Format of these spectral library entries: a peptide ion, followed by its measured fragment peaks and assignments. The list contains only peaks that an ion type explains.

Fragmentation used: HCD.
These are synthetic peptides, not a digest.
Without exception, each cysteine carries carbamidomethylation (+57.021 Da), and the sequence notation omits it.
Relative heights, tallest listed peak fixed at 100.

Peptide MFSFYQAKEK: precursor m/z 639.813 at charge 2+
104.053 15 imm. M
120.081 15 imm. F
129.102 15 y1-H2O
130.086 5 y1-NH3
136.076 5 imm. Y
147.113 9 y1
207.113 10 internal FS-CO
235.107 9 internal FS
251.121 100 a2
258.144 7 y2-H2O
276.155 5 y2
279.116 24 b2
292.129 6 internal YQ
348.137 9 b3-H2O
366.147 13 b3
404.250 10 y3
457.238 5 y7²⁺
475.287 17 y4
491.755 4 y8-H2O²⁺
500.758 9 y8²⁺
526.229 4 internal SFYQ
574.293 14 y9²⁺
585.337 4 y5-H2O
586.319 6 y5-NH3
603.350 11 y5
630.805 4 precursor-H2O²⁺
766.409 28 y6
913.477 19 y7
1000.509 69 y8
1147.578 16 y9
Conf.: very strong

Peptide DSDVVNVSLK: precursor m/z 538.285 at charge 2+
129.102 29 y1-H2O
130.086 19 y1-NH3
147.113 46 y1
173.129 21 internal SL-CO
175.071 69 a2
185.056 61 b2-H2O
187.108 24 internal VS
201.122 18 internal SL
203.066 39 b2
214.118 31 internal VN
215.103 10 internal DV
260.197 21 y2
300.083 77 b3-H2O
313.187 21 internal VVN
318.093 64 b3
347.229 44 y3
428.216 13 internal DVVN
446.297 19 y4
560.339 54 y5
659.408 100 y6
758.482 30 y7
873.504 26 y8
Conf.: very strong

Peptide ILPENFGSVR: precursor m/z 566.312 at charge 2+
120.081 1 imm. F
158.093 2 y1-NH3
175.119 12 y1
199.108 34 internal PE-CO
199.180 50 a2
227.103 27 internal PE
227.175 11 b2
234.123 2 internal NF-CO
244.093 2 internal EN
257.160 1 y2-NH3
262.118 1 internal NF
274.187 2 y2
341.145 15 internal PEN
361.220 3 y3
401.217 2 y4-NH3
406.172 1 internal NFGS
418.241 22 y4
444.222 4 y8-H2O²⁺
444.715 8 y8-NH3²⁺
453.227 41 y8²⁺
488.214 3 internal PENF
509.772 1 y9²⁺
548.284 2 y5-NH3
632.267 1 internal PENFGS
661.344 1 y6-H2O
662.326 8 y6-NH3
679.352 76 y6
790.385 5 y7-H2O
791.371 7 y7-NH3
808.395 53 y7
887.439 3 y8-H2O
888.424 5 y8-NH3
905.447 100 y8
1018.532 2 y9
Conf.: very strong

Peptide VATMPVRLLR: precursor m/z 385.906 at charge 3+
143.118 16 a2
171.113 10 b2
175.119 9 y1
205.101 4 internal TM-CO
233.095 1 internal TM
368.746 8 y6-NH3²⁺
377.259 17 y6²⁺
442.778 10 y7²⁺
484.299 2 y8-H2O²⁺
493.302 100 y8²⁺
519.816 25 y9-H2O²⁺
528.821 98 y9²⁺
736.483 9 y6-NH3
753.512 2 y6
Conf.: very strong